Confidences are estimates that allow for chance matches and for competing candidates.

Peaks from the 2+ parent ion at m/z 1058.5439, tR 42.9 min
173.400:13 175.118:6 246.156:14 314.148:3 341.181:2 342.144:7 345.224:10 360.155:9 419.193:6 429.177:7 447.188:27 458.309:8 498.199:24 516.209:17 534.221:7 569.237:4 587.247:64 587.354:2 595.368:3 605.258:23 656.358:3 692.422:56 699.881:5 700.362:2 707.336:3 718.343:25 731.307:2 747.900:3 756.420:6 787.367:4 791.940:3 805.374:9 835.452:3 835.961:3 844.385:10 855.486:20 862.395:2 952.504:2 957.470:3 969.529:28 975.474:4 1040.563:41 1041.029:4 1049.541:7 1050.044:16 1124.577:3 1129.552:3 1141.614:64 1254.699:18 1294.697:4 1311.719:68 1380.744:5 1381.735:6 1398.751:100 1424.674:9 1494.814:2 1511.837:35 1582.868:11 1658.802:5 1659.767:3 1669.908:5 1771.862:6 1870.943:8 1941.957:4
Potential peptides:
1. [-17.0265]-QTFSSALSGLTANYPHLVAR (99%)
Error: -0.8 ppm
Share of listed intensity explained: 93%
Bonds covered: 18 of 19
Protein: PBP domain-containing protein (FEAC_05050, A0A0D8FYS0)
Position in protein: 63-82
Residues the ladder does not order: Q1-T2
Peak assignments:
173.400 13 ?
175.118 6 y1+
246.156 14 y2+
314.148 3 ?
341.181 2 ?
342.144 7 b3-H2O+
345.224 10 y3+
360.155 9 b3+
419.193 6 a4+
429.177 7 b4-H2O+
447.188 27 b4+
458.309 8 y4+
498.199 24 ?
516.209 17 b5-H2O+
534.221 7 b5+
569.237 4 ?
587.247 64 b6-H2O+
587.354 2 ?
595.368 3 y5+
605.258 23 b6+
656.358 3 y12++
692.422 56 y6+
699.881 5 y13++
700.362 2 ?
707.336 3 ?
718.343 25 b7+
731.307 2 ?
747.900 3 y14-NH3++
756.420 6 y14++
787.367 4 b8-H2O+
791.940 3 y15++
805.374 9 b8+
835.452 3 y16++
835.961 3 y16++ M+1
844.385 10 b9-H2O+
855.486 20 y7+
862.395 2 b9+
952.504 2 y18++
957.470 3 b10-H2O+
969.529 28 y8+
975.474 4 b10+
1040.563 41 y9+
1041.029 4 ?
1049.541 7 p-H2O++
1050.044 16 p-NH3++
1124.577 3 y10-NH3+
1129.552 3 b12-H2O+
1141.614 64 y10+
1254.699 18 y11+
1294.697 4 y12-NH3+
1311.719 68 y12+
1380.744 5 y13-H2O+
1381.735 6 y13-NH3+
1398.751 100 y13+
1424.674 9 b14+
1494.814 2 y14-NH3+
1511.837 35 y14+
1582.868 11 y15+
1658.802 5 ?
1659.767 3 ?
1669.908 5 y16+
1771.862 6 b17+
1870.943 8 b18+
1941.957 4 b19+

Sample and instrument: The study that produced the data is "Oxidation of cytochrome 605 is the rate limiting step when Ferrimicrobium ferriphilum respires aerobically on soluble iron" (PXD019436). Organism(s): Ferrimicrobium acidiphilum DSM 19497. Recorded for this sample: run type: fraction series; strain: DSM 19497; material: cells; fraction: basic reverse phase fraction 04. Proteolysis: trypsin. Instrument = Orbitrap Fusion; fragmentation = HCD.